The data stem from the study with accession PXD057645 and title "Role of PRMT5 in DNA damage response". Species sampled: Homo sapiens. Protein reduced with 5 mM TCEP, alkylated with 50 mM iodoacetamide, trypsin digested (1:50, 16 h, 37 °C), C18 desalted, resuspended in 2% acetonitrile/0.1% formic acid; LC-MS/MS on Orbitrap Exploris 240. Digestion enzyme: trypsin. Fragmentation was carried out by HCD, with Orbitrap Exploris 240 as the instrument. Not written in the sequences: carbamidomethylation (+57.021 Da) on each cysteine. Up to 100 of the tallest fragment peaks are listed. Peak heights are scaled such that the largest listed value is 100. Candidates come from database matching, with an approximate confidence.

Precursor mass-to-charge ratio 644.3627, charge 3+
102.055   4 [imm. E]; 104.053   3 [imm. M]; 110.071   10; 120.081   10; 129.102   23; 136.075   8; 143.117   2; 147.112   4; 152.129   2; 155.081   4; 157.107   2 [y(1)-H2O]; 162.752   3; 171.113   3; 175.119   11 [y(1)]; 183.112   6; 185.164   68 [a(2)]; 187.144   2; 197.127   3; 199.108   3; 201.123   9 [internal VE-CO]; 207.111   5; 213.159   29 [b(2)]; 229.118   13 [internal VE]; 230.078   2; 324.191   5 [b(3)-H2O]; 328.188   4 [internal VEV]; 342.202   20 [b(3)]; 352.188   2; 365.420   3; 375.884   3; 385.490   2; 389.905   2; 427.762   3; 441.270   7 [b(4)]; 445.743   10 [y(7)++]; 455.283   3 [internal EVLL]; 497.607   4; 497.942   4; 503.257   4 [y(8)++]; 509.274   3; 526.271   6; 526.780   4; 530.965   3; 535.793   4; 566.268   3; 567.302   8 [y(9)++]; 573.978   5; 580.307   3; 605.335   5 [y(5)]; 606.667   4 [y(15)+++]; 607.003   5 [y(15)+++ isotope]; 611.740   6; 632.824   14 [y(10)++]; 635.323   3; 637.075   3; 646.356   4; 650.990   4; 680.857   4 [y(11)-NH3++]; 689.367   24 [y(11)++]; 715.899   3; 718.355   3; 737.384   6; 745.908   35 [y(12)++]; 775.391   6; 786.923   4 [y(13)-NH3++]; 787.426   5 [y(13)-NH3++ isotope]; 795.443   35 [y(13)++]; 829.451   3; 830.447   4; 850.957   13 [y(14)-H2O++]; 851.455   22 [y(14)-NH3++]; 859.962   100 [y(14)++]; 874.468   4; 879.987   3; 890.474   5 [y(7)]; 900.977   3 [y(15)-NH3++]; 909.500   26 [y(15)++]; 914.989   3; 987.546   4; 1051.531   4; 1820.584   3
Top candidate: IVEVLLMKDRETNKSR
Assignment confidence: 99%
Modifications: none
Elemental formula: C82H147N25O26S
Theoretical neutral mass: 1930.0670 Da
Error: -0.4 ppm
Explained intensity: 70%
Backbone bonds with an ion: 11 of 15
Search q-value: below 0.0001
Neutral mass: 1930.066 Da